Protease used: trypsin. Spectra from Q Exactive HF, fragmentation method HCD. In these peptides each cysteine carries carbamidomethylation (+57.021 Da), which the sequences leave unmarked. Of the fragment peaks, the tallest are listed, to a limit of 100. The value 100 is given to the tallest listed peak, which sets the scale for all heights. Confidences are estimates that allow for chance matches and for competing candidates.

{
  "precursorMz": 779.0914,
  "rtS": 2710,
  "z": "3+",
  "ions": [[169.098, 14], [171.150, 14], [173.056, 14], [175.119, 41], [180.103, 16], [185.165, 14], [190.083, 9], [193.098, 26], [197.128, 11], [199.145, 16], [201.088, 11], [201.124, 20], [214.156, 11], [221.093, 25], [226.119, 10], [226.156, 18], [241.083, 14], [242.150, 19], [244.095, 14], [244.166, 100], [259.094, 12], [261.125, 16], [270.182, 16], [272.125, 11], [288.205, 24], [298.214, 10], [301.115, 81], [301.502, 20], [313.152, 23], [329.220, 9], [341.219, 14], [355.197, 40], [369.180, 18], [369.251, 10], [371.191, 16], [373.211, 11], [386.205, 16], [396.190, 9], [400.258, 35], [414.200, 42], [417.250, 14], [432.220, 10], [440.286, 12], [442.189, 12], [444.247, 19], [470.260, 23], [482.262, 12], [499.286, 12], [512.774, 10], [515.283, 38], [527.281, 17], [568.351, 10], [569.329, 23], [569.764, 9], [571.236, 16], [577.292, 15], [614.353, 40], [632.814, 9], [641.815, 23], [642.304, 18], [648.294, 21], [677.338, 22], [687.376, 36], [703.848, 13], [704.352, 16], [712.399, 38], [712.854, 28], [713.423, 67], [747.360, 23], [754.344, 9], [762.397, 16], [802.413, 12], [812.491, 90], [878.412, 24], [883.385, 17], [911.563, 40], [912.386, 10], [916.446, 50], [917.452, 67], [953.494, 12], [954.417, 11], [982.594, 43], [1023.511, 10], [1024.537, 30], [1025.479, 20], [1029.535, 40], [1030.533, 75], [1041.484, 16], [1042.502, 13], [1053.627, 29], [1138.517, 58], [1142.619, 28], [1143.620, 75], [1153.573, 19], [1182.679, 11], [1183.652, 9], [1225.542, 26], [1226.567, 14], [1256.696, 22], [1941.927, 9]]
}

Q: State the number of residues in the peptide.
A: 25 residues long.

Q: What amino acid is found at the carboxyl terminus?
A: The residue is lysine (K).

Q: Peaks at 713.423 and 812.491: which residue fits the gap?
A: The spacing of 99.068 matches valine (V), whose residue mass is 99.068.

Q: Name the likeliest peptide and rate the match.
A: KVTAPAGSPSGAEEAAVVVVAAEPK, 99%

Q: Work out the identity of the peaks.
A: y2+ 244.17, y8+ 812.49, y7+ 713.42, y10+ 982.59, y9+ 911.56, y6+ 614.35, y3-H2O+ 355.20, y5+ 515.28, b8+ 712.40, b4+ 400.26, b12+ 1024.54, y11+ 1053.63, b16++ 712.85, b14++ 641.82, PAGS internal 313.15, b15++ 677.34, AAV internal 242.15, b13+ 1153.57, y4+ 444.25, y2-H2O+ 226.16, AAEP internal 369.18, b17++ 762.40, EAAV internal 371.19, AVV internal 270.18, b16-NH3++ 704.35, PSGAEE internal 571.24, b13++ 577.29, AAVV internal 341.22, b16-H2O++ 703.85, b11+ 953.49, y3+ 373.21, y12+ 1182.68, SPS internal 272.13, AVVV internal 369.25, PAG internal 226.12, b6+ 568.35, b12++ 512.77, VVV internal 298.21, b14-H2O++ 632.81, b3+ 329.22
Looks chimeric with: GDQILINDGNVELR, 2+, precursor 778.41. Ions: b2+ 173.06, y1+ 175.12, y2+ 288.21, b3+ 301.12, b4+ 414.20, y3+ 417.25, b5+ 527.28, y6+ 687.38, y8+ 916.45, y9+ 1029.54, y10+ 1142.62